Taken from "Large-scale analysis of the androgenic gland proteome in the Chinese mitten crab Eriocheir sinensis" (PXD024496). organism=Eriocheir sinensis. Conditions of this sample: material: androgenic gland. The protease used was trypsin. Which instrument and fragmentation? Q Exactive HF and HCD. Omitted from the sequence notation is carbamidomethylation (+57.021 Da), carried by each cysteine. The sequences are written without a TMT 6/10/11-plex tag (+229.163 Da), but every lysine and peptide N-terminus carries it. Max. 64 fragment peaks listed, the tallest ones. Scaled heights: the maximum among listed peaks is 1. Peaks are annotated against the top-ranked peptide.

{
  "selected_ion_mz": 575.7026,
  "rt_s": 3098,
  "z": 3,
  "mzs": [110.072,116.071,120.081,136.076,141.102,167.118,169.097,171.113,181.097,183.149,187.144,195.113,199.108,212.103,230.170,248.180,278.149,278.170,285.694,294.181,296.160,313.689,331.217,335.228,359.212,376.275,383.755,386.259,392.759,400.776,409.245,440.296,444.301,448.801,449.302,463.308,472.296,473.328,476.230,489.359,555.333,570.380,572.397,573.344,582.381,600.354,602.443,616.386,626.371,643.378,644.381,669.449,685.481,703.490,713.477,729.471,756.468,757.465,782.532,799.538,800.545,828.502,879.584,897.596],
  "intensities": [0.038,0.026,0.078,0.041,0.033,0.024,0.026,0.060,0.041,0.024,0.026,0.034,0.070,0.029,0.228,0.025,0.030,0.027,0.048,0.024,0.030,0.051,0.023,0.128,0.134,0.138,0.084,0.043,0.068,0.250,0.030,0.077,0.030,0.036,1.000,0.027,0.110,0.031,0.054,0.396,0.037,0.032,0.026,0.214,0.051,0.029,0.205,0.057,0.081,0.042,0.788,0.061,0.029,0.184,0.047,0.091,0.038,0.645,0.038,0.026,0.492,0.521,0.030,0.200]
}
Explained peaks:
489.359	y2 +KI
602.443	y3 +I
703.490	y4 +T
800.545	y5 +P
400.776	y5 2+
897.596	y6 +P
449.302	y6 2+
359.212	b1 +E
472.296	b2 +I
573.344	b3 +T
644.381	b4 +A
757.465	b5 +L
828.502	b6 +A
685.481	y4-H2O
782.532	y5-H2O
879.584	y6-H2O
440.296	y6-H2O 2+
555.333	b3-H2O
626.371	b4-H2O
331.217	a1
444.301	a2
616.386	a4
729.471	a5
141.102	int AP-CO
167.118	int PP-CO
169.097	int AP
171.113	int PT-CO
181.097	int PT-H2O
195.113	int PP
199.108	int PT
278.149	int PPT-H2O
296.160	int PPT
409.245	int PPTI
572.397	int TIK
669.449	int PTIK
230.170	intact tag
Peptide call: EITALAPPTIKI (prob. 99%)
Mods: only the fixed ones | Explained intensity: 83% | Backbone bonds with an ion: 10 of 11 | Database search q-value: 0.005 | Peptide ends: one end was not made by the enzyme | Stretches of unproven order: K11-I12